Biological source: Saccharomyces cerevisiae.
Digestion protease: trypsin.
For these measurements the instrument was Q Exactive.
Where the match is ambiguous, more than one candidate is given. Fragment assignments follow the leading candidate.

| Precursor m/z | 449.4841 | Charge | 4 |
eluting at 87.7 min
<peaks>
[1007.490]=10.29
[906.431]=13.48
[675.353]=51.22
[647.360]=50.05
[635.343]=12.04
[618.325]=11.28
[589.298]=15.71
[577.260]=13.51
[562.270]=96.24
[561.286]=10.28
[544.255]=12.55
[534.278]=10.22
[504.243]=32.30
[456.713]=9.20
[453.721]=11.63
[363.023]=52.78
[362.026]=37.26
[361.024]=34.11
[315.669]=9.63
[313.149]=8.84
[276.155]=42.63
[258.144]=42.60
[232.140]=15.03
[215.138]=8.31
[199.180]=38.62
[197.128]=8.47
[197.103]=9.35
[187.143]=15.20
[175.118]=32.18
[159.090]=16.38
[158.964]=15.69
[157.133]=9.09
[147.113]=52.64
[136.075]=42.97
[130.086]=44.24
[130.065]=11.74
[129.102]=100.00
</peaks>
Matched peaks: 129.10 y1-H2O, 130.09 y1-NH3, 147.11 y1, 159.09 imm. W, 187.14 internal IT-CO, 197.10 b2-NH3, 197.13 internal IT-H2O, 215.14 internal IT, 258.14 y2-H2O, 276.16 y2, 453.72 y7²⁺, 504.24 y8²⁺, 534.28 a5, 544.26 b5-H2O, 562.27 b5, 577.26 y4, 647.36 a6, 675.35 b6, 906.43 y7
Suggested sequence: GRFSNIITSNKWDEK
Posterior probability: 99%
Modified residues: none | Monoisotopic mass: 1793.9060 Da | Intensity explained: 63% | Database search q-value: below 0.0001 | From protein: Lysine-specific permease (LYP1, P32487) | Species: Saccharomyces cerevisiae | Measured neutral mass: 1793.907 Da | Order not fixed by the main ion series: G1-N5, S9-K11, W12-D13